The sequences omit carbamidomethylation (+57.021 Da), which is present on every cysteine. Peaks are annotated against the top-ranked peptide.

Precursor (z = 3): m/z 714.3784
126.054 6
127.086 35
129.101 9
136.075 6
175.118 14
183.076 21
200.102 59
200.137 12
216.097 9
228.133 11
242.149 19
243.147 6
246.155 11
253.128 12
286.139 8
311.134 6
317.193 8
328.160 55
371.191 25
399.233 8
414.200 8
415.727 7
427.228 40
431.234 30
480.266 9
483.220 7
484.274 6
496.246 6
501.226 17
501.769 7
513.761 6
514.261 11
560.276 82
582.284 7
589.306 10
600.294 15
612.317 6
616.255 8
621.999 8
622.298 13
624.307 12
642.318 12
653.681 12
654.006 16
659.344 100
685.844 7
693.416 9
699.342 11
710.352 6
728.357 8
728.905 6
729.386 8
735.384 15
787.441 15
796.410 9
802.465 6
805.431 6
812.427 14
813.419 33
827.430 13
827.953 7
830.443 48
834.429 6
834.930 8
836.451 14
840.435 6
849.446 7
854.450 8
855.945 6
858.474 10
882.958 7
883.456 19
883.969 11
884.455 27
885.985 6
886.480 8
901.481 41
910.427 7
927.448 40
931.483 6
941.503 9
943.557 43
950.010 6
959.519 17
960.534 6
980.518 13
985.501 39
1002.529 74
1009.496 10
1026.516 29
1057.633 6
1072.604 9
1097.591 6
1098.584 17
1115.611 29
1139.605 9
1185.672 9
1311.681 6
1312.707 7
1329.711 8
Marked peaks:
| m/z | ion |
|---|---|
| 175.118 | y1 |
| 246.155 | y2 |
| 317.193 | y3 |
| 431.234 | y4 |
| 560.276 | y5 |
| 659.344 | y6 |
| 830.443 | y7 |
| 415.727 | y7²⁺ |
| 901.481 | y8 |
| 1002.529 | y9 |
| 501.769 | y9²⁺ |
| 1115.611 | y10 |
| 1329.711 | y12 |
| 200.102 | b2 |
| 328.160 | b3 |
| 427.228 | b4 |
| 514.261 | b5 |
| 642.318 | b6 |
| 699.342 | b7 |
| 812.427 | b8 |
| 927.448 | b9 |
| 1026.516 | b10 |
| 1139.605 | b11 |
| 1311.681 | b13 |
| 855.945 | b16²⁺ |
| 813.419 | y7-NH3 |
| 884.455 | y8-NH3 |
| 985.501 | y9-NH3 |
| 1097.591 | y10-H2O |
| 1098.584 | y10-NH3 |
| 805.431 | y15-H2O²⁺ |
| 849.446 | y16-NH3²⁺ |
| 183.076 | b2-NH3 |
| 311.134 | b3-NH3 |
| 496.246 | b5-H2O |
| 624.307 | b6-H2O |
| 910.427 | b9-NH3 |
| 1009.496 | b10-NH3 |
| 399.233 | a4 |
| 200.137 | int. QV-CO |
| 216.097 | int. SQ |
| 228.133 | int. QV |
| 286.139 | int. GLD |
| 414.200 | int. QGLD |
Likeliest peptide: AQQVSQGLDVLTAK[+43.0058]VENAAR
Estimated confidence: strong
Lower-ranked matches: n/a
Modifications: carbamylation on K14
Molecular formula: C89H153N29O32
Monoisotopic mass: 2140.1236 Da
Share of listed intensity explained: 63%
Protein match: Vinculin (VCL, P18206)
Residues: 353-372
Measured neutral mass: 2140.113 Da

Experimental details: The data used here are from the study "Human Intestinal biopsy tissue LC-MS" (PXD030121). The sample material stems from Homo sapiens. Experimental condition: material: colon biopsy tissue; clinical group: severe ulcerative colitis; treatment: none (no infliximab history). The protease used was trypsin. The peptide ions were fragmented by HCD; the mass spectrometer was Orbitrap Exploris 480.